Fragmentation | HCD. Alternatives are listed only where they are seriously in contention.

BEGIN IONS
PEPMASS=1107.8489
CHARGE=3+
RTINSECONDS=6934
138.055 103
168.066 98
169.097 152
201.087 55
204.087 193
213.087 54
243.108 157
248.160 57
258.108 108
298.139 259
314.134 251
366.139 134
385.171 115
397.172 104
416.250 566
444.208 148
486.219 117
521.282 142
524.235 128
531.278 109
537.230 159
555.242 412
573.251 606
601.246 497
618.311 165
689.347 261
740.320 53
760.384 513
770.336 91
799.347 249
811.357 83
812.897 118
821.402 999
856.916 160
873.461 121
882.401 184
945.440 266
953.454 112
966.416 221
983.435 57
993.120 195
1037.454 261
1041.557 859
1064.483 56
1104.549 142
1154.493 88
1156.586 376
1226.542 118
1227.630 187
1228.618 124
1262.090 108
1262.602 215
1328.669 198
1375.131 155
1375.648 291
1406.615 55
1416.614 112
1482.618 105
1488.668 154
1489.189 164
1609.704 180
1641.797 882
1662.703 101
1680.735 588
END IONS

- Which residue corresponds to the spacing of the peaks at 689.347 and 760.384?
  That is a gap of 71.037, so it matches alanine (A) (residue mass 71.037).

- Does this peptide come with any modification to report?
  No, nothing to report.

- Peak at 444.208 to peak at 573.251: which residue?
  Peak-to-peak difference 129.043; matches glutamate (E), residue mass 129.043.

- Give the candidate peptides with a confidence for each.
  SSTPAEPEPSGGGPSAEAAPDTTADPAIAASDPATK
Probability: 0.99

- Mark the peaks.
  [(248.160, "y2"), (416.250, "y4"), (531.278, "y5"), (618.311, "y6"), (689.347, "y7"), (760.384, "y8"), (873.461, "y9"), (1041.557, "y11"), (521.282, "y11++"), (1156.586, "y12"), (1227.630, "y13"), (1328.669, "y14"), (1641.797, "y17"), (821.402, "y17++"), (856.916, "y18++"), (1262.090, "y28++"), (1375.131, "y30++"), (444.208, "b5"), (573.251, "b6"), (799.347, "b8"), (983.435, "b10"), (1154.493, "b13"), (1609.704, "b18"), (1680.735, "b19"), (258.108, "b3-H2O"), (555.242, "b6-H2O"), (169.097, "PA internal"), (201.087, "AE internal"), (213.087, "PD internal"), (298.139, "PAE internal"), (314.134, "EPS internal"), (385.171, "PSAE internal"), (486.219, "PDTTA internal"), (524.235, "PAEPE internal"), (601.246, "PDTTAD internal"), (1262.602, "y28++ isotope")]

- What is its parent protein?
  A-kinase anchor protein 12 (AKAP12, Q02952), residues 19 to 54.

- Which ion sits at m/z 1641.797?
  m/z 1641.797 is identified as y17, representing the last 17 residues (PDTTADPAIAASDPATK), charge 1+.